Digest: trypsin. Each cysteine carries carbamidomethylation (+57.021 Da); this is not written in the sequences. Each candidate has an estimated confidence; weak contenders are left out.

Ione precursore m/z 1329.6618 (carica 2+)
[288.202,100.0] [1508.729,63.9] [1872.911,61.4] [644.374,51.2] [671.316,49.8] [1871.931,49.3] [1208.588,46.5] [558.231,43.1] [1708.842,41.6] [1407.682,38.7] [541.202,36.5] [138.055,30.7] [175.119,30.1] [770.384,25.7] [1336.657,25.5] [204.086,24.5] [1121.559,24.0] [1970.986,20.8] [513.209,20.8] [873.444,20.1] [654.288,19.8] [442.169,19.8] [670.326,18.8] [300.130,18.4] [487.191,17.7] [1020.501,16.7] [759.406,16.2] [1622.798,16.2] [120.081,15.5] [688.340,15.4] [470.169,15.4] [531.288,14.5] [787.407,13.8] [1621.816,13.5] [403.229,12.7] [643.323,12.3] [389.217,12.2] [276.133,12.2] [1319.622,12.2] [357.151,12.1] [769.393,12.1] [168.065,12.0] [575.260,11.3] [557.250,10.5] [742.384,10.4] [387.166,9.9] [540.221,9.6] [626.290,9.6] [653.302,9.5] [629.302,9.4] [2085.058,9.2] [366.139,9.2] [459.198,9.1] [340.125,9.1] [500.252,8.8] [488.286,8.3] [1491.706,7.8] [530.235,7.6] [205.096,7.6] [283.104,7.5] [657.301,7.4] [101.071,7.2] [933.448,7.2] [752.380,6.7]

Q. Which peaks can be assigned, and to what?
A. y(1) (175.119) | y(2) (288.202) | y(3) (403.229) | y(4) (531.288) | y(5) (644.374) | y(6) (759.406) | y(7) (873.444) | y(8) (1020.501) | y(9) (1121.559) | y(10) (1208.588) | y(11) (1336.657) | y(12) (1407.682) | y(13) (1508.729) | y(14) (1621.816) | y(15) (1708.842) | y(16) (1871.931) | y(17) (1970.986) | b(3) (300.130) | b(4) (357.151) | b(6) (575.260) | b(7) (688.340) | b(8) (787.407) | y(11)-NH3 (1319.622) | y(13)-NH3 (1491.706) | b(3)-NH3 (283.104) | b(4)-NH3 (340.125) | b(5)-NH3 (487.191) | b(6)-H2O (557.250) | b(6)-NH3 (558.231) | b(7)-H2O (670.326) | b(7)-NH3 (671.316) | b(8)-H2O (769.393) | b(8)-NH3 (770.384) | b(9)-NH3 (933.448) | int(GF) (205.096) | int(GFA) (276.133) | int(GFAL) (389.217) | imm. Q (101.071) | imm. F (120.081)

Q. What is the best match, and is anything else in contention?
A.
#1 NGQGFALVYSITAQSTFNDLQDLR, high

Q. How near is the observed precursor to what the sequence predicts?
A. m/z (calc) = 1329.6615; error = +0.2 ppm.

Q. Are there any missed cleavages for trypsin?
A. Zero.

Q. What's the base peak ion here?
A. m/z 288.202: y(2), the last 2 residues (LR), charge 1+.